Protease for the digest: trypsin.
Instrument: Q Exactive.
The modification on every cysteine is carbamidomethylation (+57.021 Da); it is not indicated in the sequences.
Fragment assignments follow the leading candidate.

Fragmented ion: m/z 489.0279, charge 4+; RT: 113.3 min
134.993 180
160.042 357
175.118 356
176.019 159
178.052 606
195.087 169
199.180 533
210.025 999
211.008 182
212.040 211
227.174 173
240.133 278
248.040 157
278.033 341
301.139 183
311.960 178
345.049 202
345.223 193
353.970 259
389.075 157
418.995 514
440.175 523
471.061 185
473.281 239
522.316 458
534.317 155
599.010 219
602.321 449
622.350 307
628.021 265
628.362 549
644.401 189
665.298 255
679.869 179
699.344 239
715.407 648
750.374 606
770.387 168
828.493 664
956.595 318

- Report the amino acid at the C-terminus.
  Arginine, R.

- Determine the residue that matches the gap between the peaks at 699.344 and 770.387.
  The gap amounts to 71.043; the matching residue is alanine (A) at residue mass 71.037.

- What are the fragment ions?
  y1 +R = 175.12; y3 +GL = 345.22; y4 +Q = 473.28; y5 +E = 602.32; y6 +L = 715.41; y7 +L = 828.49; y8 +K = 956.60; y16^3+ = 599.01; y17^3+ +S = 628.02; b7 = 699.34; b8 +A = 770.39; y9-NH3^2+ = 534.32

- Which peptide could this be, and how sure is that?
    ASGRTPEAVQKLLEQGLR - 0.99

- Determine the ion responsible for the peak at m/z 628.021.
  m/z 628.021 represents y17^3+, namely the last 17 residues (SGRTPEAVQKLLEQGLR), charge 3+.